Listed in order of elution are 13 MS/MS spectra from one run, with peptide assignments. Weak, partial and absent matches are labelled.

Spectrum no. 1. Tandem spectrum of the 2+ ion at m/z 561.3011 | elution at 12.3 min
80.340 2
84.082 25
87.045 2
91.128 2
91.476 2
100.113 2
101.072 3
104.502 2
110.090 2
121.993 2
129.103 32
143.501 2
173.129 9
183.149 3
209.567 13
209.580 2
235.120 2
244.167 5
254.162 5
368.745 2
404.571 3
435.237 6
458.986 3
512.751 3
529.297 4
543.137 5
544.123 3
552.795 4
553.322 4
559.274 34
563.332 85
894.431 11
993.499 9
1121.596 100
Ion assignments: immonium K-NH3 at 84.082, y(1)-H2O at 129.103, prec-NH3^2 at 552.795, b(5) at 559.274, y(4) at 563.332, y(7) at 894.431, y(8) at 993.499, prec at 1121.596
Call: KVESDPRYK
How sure: 0.90
Error: -0.0 ppm; Intensity explained: 76%

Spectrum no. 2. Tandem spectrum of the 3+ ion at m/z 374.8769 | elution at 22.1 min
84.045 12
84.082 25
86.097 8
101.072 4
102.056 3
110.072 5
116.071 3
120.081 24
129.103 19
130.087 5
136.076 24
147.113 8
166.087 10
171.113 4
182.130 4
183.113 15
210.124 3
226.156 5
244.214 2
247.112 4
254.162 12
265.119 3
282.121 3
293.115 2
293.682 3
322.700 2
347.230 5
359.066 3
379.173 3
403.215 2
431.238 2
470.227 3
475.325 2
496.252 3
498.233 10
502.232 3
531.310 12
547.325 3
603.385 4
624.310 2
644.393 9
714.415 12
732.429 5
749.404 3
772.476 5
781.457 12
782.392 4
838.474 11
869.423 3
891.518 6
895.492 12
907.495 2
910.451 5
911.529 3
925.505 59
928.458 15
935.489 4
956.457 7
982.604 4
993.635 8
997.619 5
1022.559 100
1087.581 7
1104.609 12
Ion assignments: immonium E-H2O at 84.045, immonium K-NH3 at 84.082, immonium L/I at 86.097, a(1) at 101.072, immonium E at 102.056, y(1)-H2O at 129.103, y(1)-NH3 at 130.087, immonium Y at 136.076, y(1) at 147.113, b(2)-H2O at 210.124, y(5)-NH3^2 at 293.682, y(3) at 347.230, y(4) at 475.325, b(4)-H2O at 502.232, y(5) at 603.385, y(6)-H2O at 714.415, y(6) at 732.429, y(7) at 895.492
Call: QVYEQKSLK
How sure: 0.99
Error: +0.7 ppm; Intensity explained: 27%
Probably co-isolated: RPEDQRSSF, charge 3, m/z 374.52; its peaks: y(1) at 166.087, b(2) at 254.162, y(4) at 496.252, b(4) at 498.233, y(5) at 624.310, b(6) at 782.392, b(7) at 869.423, b(8) at 956.457

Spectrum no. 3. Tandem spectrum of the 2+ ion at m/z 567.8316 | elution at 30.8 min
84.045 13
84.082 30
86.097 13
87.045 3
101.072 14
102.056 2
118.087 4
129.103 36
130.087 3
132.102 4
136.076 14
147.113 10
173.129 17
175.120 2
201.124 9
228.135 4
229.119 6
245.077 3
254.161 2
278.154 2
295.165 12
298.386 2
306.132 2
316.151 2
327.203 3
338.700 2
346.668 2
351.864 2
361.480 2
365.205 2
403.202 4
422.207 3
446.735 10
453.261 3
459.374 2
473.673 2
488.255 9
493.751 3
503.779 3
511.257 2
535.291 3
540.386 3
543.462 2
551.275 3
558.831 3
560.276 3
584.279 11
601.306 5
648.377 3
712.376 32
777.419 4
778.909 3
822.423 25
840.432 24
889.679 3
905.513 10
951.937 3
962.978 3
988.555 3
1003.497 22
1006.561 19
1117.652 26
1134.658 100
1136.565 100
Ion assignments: immonium E-H2O at 84.045, immonium K-NH3 at 84.082, immonium L/I at 86.097, immonium E at 102.056, y(1)-H2O at 129.103, y(1)-NH3 at 130.087, y(1) at 147.113, y(2) at 278.154, y(4) at 422.207, y(8)^2 at 453.261, y(9)^2 at 503.779, y(5) at 535.291, prec-H2O^2 at 558.831, y(6) at 648.377, y(7) at 777.419, y(8) at 905.513, b(9) at 988.555, y(9) at 1006.561, prec at 1134.658
Call: KTKELIGSMK
How sure: 0.90
Error: +0.7 ppm; Intensity explained: 39%
Probably co-isolated: RPTNDKQYL, charge 2, m/z 567.80; its peaks: y(1) at 132.102, b(2) at 254.161, y(2) at 295.165, b(5) at 584.279, b(6) at 712.376, b(7) at 840.432, b(8) at 1003.497

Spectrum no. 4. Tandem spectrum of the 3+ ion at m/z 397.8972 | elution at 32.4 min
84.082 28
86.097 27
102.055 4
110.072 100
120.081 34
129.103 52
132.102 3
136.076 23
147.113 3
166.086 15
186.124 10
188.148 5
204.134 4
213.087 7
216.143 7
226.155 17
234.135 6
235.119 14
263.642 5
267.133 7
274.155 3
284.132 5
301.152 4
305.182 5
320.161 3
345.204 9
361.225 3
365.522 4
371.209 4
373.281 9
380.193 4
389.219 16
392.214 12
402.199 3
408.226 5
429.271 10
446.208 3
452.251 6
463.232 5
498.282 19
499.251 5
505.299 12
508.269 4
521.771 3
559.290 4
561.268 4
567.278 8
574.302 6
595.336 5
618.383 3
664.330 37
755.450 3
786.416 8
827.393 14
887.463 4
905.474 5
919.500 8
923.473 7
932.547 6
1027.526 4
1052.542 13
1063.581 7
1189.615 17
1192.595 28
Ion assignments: immonium K-NH3 at 84.082, immonium L/I at 86.097, y(1)-H2O at 129.103, y(1) at 147.113, y(2)-H2O at 186.124, y(2) at 204.134, y(3) at 305.182, y(4) at 392.214, b(4) at 446.208, y(5) at 505.299, b(5) at 574.302, y(6) at 618.383, y(9) at 932.547, y(10) at 1063.581
Call: KMADKILSTGK
How sure: 0.90
Error: +0.4 ppm; Intensity explained: 25%
Probably co-isolated: HPKYPDGKTF, charge 3, m/z 397.20; its peaks: y(1) at 166.086, b(2) at 235.119, y(2) at 267.133, y(4) at 452.251, y(5) at 567.278, y(6) at 664.330, y(7) at 827.393, b(8) at 923.473, y(9) at 1052.542

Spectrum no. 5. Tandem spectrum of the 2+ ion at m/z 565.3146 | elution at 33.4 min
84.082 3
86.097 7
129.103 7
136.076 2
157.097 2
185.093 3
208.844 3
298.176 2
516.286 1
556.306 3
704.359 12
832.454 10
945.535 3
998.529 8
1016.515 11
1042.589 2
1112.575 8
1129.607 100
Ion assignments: immonium K-NH3 at 84.082, immonium L/I at 86.097, a(2) at 157.097, b(2) at 185.093, b(3) at 298.176, prec-H2O^2 at 556.306, y(6) at 704.359, y(7) at 832.454, y(8) at 945.535, b(9) at 998.529, y(9) at 1042.589
Call: SPIKSEREAL
How sure: 0.98
Error: +0.7 ppm; Intensity explained: 29%

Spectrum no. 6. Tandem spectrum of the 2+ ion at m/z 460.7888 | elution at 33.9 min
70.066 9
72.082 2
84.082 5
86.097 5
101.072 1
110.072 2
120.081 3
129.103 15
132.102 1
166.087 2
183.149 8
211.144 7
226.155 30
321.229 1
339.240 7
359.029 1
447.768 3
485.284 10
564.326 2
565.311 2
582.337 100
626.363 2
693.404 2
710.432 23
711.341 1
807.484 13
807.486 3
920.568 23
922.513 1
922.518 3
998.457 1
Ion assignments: immonium P at 70.066, immonium V at 72.082, immonium K-NH3 at 84.082, immonium L/I at 86.097, a(2) at 183.149, b(2) at 211.144, int. PK at 226.155, b(3)-H2O at 321.229, b(3) at 339.240, y(5) at 485.284, y(6)-NH3 at 565.311, y(6) at 582.337, y(7)-NH3 at 693.404, y(7) at 710.432, y(8) at 807.484, prec at 920.568
Call: LPKPPGRGV
How sure: 0.99
Error: +2.9 ppm; Intensity explained: 85%

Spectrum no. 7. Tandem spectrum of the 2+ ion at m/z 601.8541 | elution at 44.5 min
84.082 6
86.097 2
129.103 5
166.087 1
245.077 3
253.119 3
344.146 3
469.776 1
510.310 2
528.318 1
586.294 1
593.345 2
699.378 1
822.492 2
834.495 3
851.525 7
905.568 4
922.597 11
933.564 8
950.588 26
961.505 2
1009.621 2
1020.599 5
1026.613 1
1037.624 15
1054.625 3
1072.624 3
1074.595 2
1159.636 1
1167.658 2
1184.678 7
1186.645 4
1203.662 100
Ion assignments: immonium K-NH3 at 84.082, immonium L/I at 86.097, y(1) at 166.087, y(2) at 253.119, b(9)-H2O^2 at 510.310, prec-NH3^2 at 593.345, b(7)-NH3 at 834.495, b(7) at 851.525, a(8) at 922.597, b(8)-NH3 at 933.564, b(8) at 950.588, b(9)-NH3 at 1020.599, b(9) at 1037.624, y(9) at 1074.595
Call: KPRKNLNVSF
How sure: 0.90
Error: +0.4 ppm; Intensity explained: 39%

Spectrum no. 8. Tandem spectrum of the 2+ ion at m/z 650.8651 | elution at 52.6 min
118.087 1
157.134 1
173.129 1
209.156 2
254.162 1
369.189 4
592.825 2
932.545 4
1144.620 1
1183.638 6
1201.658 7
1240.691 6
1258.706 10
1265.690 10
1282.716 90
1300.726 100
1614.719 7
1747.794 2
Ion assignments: y(1) at 118.087, b(2) at 254.162, b(3) at 369.189, y(8) at 932.545, y(10) at 1144.620, b(10) at 1183.638, prec at 1300.726
Call: RPDRGRLGFQV
How sure: 0.90
Error: -0.3 ppm; Intensity explained: 46%

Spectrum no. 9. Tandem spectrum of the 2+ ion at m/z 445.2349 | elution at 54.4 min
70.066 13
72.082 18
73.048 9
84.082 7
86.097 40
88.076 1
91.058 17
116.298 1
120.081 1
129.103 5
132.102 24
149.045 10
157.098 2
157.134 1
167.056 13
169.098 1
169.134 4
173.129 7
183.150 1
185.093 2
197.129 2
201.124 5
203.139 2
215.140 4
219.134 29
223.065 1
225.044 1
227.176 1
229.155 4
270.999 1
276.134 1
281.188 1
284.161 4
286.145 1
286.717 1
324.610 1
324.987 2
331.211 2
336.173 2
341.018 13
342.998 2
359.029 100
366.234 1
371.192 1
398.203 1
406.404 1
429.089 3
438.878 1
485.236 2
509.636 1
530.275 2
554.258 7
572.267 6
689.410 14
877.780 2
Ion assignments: immonium P at 70.066, immonium V at 72.082, immonium L/I at 86.097, y(1) at 132.102, a(2) at 157.098, b(2) at 185.093, y(2)-H2O at 201.124, y(2) at 219.134, b(3) at 284.161, b(4) at 371.192, int. PVSN at 398.203, b(5) at 485.236, b(6)-H2O at 554.258, b(6) at 572.267
Call: SPVSNSVSL
How sure: 0.99
Error: -0.0 ppm; Intensity explained: 38%

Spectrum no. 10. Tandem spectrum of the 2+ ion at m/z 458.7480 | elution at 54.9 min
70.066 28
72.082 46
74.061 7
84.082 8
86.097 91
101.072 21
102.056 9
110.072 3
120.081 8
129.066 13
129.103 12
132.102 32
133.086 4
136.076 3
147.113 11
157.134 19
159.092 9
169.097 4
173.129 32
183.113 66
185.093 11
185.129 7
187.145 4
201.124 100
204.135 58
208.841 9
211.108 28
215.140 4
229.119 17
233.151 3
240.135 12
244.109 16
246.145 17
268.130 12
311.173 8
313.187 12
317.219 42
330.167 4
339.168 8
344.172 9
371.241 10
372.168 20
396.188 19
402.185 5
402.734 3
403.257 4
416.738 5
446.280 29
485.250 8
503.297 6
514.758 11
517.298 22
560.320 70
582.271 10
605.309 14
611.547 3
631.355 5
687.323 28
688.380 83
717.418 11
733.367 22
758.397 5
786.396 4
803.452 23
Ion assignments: immonium V at 72.082, immonium K-NH3 at 84.082, immonium L/I at 86.097, int. GA-CO at 101.072, a(1) at 102.056, int. GA at 129.066, y(1)-H2O at 129.103, y(1) at 147.113, immonium W at 159.092, a(2) at 201.124, y(2) at 204.135, b(2)-H2O at 211.108, b(2) at 229.119, int. GW at 244.109, b(3)-H2O at 268.130, y(3) at 317.219, b(4)-H2O at 339.168, int. GAGW at 372.168, b(5)-H2O at 396.188, y(4) at 503.297, y(5) at 560.320, b(6)-H2O at 582.271, y(6) at 631.355, y(7) at 688.380
Call: EVGAGWIGK
How sure: 0.99
Error: +0.0 ppm; Intensity explained: 58%

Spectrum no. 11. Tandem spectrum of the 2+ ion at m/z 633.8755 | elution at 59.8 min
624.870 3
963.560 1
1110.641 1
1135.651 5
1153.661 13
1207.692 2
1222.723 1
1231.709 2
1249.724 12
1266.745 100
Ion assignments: prec-H2O^2 at 624.870, y(9) at 1110.641, b(9) at 1135.651, prec at 1266.745
Call: RPRLVFHTQL
How sure: 0.60

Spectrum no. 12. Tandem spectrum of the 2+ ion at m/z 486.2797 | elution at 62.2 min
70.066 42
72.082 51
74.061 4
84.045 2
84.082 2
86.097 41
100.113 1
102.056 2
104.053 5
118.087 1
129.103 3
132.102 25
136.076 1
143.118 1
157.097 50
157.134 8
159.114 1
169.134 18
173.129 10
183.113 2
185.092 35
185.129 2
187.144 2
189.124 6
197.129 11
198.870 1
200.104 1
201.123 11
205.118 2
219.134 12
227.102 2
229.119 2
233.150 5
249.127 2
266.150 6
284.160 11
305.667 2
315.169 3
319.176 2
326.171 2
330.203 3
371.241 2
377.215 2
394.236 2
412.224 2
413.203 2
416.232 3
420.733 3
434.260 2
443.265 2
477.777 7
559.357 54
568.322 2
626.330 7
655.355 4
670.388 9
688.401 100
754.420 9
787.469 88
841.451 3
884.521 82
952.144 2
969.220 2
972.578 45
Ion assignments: immonium P at 70.066, immonium V at 72.082, immonium T at 74.061, immonium E-H2O at 84.045, immonium L/I at 86.097, immonium E at 102.056, y(1) at 132.102, a(2) at 157.097, int. PV-CO at 169.134, b(2) at 185.092, int. PV at 197.129, int. VE-CO at 201.123, int. VE at 229.119, y(2) at 233.150, b(3)-H2O at 266.150, b(3) at 284.160, int. PVE at 326.171, int. RIT at 371.241, y(7)^2 at 394.236, b(8)-NH3^2 at 412.224, b(4) at 413.203, b(8)^2 at 420.733, y(5) at 559.357, b(6) at 626.330, y(6)-H2O at 670.388, y(6) at 688.401, y(7) at 787.469, y(8) at 884.521
Call: SPVEGRITL
How sure: 0.99
Error: +0.1 ppm; Intensity explained: 81%

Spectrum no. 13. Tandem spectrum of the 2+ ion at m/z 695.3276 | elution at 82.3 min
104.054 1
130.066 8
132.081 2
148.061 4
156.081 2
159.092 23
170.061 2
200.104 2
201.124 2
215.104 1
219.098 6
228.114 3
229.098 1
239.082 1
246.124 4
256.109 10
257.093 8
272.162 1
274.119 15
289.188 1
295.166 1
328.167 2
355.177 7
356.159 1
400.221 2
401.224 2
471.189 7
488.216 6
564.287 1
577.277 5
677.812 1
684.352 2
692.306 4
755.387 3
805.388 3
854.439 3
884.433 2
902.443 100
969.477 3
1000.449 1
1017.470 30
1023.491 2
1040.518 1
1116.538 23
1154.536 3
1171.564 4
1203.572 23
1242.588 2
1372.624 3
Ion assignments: immonium M at 104.054, y(1) at 148.061, immonium W at 159.092, int. VD at 215.104, y(2) at 219.098, a(2) at 246.124, b(2)-H2O at 256.109, b(2) at 274.119, b(3)-H2O at 355.177, b(4) at 488.216, y(5) at 577.277, int. PLDRAM at 684.352, y(6) at 692.306, y(7) at 805.388, y(8)-H2O at 884.433, y(8) at 902.443, b(8) at 969.477, y(9)-NH3 at 1000.449, y(9) at 1017.470, b(9)-NH3 at 1023.491, b(9) at 1040.518, y(10) at 1116.538, b(10)-NH3 at 1154.536, b(10) at 1171.564, y(11) at 1203.572, b(11) at 1242.588
Call: WSVDPLDRAMAE
How sure: 0.99
Error: +0.9 ppm; Intensity explained: 82%

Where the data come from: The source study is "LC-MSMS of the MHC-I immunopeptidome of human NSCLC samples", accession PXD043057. The sample was prepared from Homo sapiens. Recorded for this sample: material: lung tumor tissue; clinical group: non-small cell lung carcinoma; extract: MHC class I immunoprecipitation (W6/32), eluted peptides. Take into account that no protease digestion was applied to these peptides. Acquisition instrument: orbitrap.